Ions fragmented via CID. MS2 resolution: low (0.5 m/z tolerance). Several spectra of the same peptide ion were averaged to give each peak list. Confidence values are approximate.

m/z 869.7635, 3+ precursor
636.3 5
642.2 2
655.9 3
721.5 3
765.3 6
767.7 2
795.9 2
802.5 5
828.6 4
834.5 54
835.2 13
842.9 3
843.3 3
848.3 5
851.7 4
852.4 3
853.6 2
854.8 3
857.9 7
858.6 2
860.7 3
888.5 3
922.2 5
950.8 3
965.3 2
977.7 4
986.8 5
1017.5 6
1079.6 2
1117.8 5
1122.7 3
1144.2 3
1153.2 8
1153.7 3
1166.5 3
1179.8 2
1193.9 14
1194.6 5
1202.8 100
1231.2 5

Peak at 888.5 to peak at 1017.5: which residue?
gap=129.0; residue=glutamate (E); residue mass=129.0

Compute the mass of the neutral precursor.
The m/z less the proton mass (1.00728), all multiplied by 3, is 2606.269 Da.

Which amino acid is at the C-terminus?
Residue: lysine (K).

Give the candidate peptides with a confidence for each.
HGNLGYFVEPTILSNVTEDM[Oxidation]AVGK
P(correct): 99%
Runners-up: none in contention

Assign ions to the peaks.
1202.8 (b22++) | 1193.9 (b22-H2O++) | 1153.2 (b21++) | 1017.5 (b9) | 1231.2 (b23++) | 922.2 (b17++) | 636.3 (y6) | 888.5 (b8) | 721.5 (b13++) | 1166.5 (y11) | 795.9 (y15++) | 1079.6 (y10) | 642.2 (b6)

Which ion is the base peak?
The signal at m/z 1202.8 is annotated b22++: the first 22 residues (HGNLGYFVEPTILSNVTEDMAV), charge 2+.